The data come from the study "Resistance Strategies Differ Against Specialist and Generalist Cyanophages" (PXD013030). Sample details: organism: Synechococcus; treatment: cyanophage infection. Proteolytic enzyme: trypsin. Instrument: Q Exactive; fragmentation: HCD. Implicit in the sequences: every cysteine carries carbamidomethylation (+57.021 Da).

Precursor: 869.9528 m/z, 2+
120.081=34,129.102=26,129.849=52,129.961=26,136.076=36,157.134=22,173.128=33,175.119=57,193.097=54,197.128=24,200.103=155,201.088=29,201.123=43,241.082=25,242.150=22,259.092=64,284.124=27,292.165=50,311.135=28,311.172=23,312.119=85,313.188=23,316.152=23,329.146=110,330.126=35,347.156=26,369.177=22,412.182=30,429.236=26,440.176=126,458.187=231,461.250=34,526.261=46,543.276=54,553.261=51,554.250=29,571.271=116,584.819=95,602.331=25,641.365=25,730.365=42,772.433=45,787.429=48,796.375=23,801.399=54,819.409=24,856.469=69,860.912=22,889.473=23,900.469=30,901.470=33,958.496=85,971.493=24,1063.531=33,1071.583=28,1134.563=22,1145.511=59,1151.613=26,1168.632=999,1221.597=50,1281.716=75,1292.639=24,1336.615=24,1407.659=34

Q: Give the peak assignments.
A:
* 175.12 = y1
* 200.10 = int. AQ
* 201.09 = int. EA
* 241.08 = b2-H2O
* 242.15 = int. QI
* 259.09 = b2
* 311.14 = int. EAQ-H2O
* 312.12 = b3-H2O
* 313.19 = int. AQI
* 329.15 = int. EAQ
* 330.13 = b3
* 440.18 = b4-H2O
* 458.19 = b4
* 543.28 = a5
* 553.26 = b5-H2O
* 554.25 = b5-NH3
* 571.27 = b5
* 584.82 = y11++
* 602.33 = y5
* 641.37 = y12++
* 772.43 = y7
* 901.47 = y8
* 958.50 = y9
* 1071.58 = y10
* 1151.61 = y11-NH3
* 1168.63 = y11
* 1281.72 = y12

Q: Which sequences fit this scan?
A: EEAQIPLGEAVNEALR
Match probability: 99%
Competing matches: none

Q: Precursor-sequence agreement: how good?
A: The deviation from the calculated m/z of 869.9521 is +0.8 ppm.

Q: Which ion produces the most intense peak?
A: Peak m/z 1168.632 -> y11: the last 11 residues (PLGEAVNEALR), charge 1+.

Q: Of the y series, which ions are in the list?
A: y1, y5, y7, y8, y9, y10, y11 and y12.

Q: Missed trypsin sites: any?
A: No site was missed.